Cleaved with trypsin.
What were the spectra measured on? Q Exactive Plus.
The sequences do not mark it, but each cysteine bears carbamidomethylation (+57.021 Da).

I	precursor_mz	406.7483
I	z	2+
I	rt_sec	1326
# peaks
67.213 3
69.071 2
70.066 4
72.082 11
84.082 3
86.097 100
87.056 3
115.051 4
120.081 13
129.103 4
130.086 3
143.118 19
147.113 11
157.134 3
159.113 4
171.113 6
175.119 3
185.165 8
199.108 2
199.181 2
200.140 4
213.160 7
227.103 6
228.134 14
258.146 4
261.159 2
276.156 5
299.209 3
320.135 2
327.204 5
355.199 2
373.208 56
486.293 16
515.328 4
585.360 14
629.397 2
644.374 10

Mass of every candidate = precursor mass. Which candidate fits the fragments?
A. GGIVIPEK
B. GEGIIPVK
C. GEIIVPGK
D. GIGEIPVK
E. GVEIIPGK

It's A: GGIVIPEK. Matching b and y ions: 8 for A, 1 for B, 1 for C, 4 for D and 1 for E.

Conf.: 99%
Fragment annotation:
86.097 L/I immonium
373.208 y3
143.118 internal GI-CO
486.293 y4
228.134 b3
585.360 y5
147.113 y1
72.082 V immonium
185.165 internal IV-CO
213.160 internal IV
227.103 internal PE
171.113 internal GI
276.156 y2
327.204 b4
129.103 y1-H2O
258.146 y2-H2O
200.140 a3
70.066 P immonium
115.051 b2
87.056 a2
299.209 a4
84.082 K-NH3 immonium
130.086 y1-NH3
355.199 y3-H2O
199.108 internal PE-CO